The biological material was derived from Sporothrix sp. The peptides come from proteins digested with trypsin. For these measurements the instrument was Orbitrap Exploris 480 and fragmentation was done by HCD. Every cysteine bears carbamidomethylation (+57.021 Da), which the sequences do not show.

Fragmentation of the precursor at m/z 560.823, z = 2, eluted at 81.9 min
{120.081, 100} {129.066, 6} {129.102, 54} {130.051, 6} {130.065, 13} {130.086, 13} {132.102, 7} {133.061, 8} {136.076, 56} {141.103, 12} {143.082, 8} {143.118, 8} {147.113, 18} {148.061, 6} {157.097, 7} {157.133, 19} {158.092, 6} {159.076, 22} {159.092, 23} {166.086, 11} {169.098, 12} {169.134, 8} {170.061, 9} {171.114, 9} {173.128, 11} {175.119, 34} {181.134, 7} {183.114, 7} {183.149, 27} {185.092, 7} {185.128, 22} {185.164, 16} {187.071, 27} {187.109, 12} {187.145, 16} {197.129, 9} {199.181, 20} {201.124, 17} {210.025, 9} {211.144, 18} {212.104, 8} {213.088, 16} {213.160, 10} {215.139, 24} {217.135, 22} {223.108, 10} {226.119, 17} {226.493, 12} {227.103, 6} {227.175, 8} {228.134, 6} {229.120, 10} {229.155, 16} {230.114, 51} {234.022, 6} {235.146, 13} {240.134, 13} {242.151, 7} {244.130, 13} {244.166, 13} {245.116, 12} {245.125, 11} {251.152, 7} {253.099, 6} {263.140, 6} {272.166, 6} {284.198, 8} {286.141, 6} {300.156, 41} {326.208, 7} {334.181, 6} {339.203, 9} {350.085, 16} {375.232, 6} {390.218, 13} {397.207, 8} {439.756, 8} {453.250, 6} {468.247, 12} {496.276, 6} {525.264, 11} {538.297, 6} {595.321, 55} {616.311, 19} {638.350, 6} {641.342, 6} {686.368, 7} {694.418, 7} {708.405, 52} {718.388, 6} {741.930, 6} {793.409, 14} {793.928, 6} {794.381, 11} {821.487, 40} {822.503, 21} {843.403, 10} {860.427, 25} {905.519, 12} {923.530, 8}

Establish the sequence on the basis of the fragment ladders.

Given a precursor m/z of 560.823 and a charge of 2+, the neutral mass equals 1119.631 Da.

y-ion series, C-terminus onward, starting at 19.018 (water plus a proton):
y1 175.119: +156.101 = R
y3 375.232: +200.113 = a gap that fits L/I + S, or T + V (order open)
y4 538.297: +163.065 = Y
y5 595.321: +57.024 = G
y6 708.405: +113.084 = L/I
y7 821.487: +113.082 = L/I
Going from the last y ion to the whole peptide (MH+): 299.15 = a gap that fits L/I + W (order open)

b ions read from the N-terminal end; the starting point is a proton (1.007):
b ion 187.071: +186.064 = a gap that fits W, or A + D, or E + G (order open)
b ion 300.156: +113.085 = L/I

The steps fix (186.064 Da)LLLGY(200.113 Da)R, where a mass stands for residues that they leave open. Each L may be isoleucine.

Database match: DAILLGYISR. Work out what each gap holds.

- DA: calculated 186.064, observed 186.064
- IS: calculated 200.116, observed 200.113
Its calculated mass is 1119.629 Da, and the precursor gives 1119.631.

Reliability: very strong, 99%
Labelled peaks:
immonium Y: 136.08
y5: 595.32
y6: 708.41
b3: 300.16
y7: 821.49
y1: 175.12
b2: 187.07
a2: 159.08
y2-NH3: 245.13
internal LLG: 284.20
y4: 538.30
y1-NH3: 158.09
y3: 375.23